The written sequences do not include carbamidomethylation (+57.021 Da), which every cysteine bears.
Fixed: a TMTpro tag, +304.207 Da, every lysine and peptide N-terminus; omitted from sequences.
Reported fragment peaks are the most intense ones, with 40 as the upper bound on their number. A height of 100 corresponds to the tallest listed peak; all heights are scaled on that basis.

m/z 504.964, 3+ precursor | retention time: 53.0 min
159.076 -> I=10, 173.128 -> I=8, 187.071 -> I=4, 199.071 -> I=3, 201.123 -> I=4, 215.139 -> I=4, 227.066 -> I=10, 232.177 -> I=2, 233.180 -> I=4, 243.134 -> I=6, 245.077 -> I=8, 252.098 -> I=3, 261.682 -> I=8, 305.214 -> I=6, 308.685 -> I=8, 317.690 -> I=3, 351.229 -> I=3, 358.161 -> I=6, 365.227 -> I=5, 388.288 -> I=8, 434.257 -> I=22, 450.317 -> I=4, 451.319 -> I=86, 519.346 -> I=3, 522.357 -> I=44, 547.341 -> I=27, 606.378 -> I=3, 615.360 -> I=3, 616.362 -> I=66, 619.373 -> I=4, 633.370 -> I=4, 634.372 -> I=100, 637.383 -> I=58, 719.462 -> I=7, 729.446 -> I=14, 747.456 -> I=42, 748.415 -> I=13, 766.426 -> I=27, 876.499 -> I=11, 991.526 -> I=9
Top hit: EISIEDAK
How sure: secure
Bonds covered: 7 of 7 | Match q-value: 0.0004 | Protein's organism: Mus musculus | Observed mass: 1511.870 Da | Stretches of unproven order: none
Explained peaks:
- y1 +K, 451.319
- y2 +A, 522.357
- y2(2+), 261.682
- y3 +D, 637.383
- y4 +E, 766.426
- b1 +E, 434.257
- b2 +I, 547.341
- b3 +S, 634.372
- b4 +I, 747.456
- b5 +E, 876.499
- b6 +D, 991.526
- y3-18, 619.373
- y4-18, 748.415
- b3-18, 616.362
- b4-18, 729.446
- a2, 519.346
- a3, 606.378
- a4, 719.462
- internal DA-28, 159.076
- internal IS-28, 173.128
- internal DA, 187.071
- internal IS, 201.123
- internal IE-28, 215.139
- internal ED-18, 227.066
- internal IE, 243.134
- internal ED, 245.077
- internal IED, 358.161
- cleaved tag, 305.214

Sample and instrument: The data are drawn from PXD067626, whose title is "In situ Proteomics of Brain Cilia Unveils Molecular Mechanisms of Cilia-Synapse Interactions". Organism(s): Mus musculus. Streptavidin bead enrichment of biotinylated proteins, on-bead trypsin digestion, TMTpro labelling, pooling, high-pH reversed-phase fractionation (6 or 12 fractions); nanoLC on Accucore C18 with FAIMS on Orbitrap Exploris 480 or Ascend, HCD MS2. Recorded for this sample: extract: streptavidin-enriched biotinylated proteins; fraction: fraction 2. Proteins were subjected to digestion with trypsin. Ion dissociation was performed by HCD.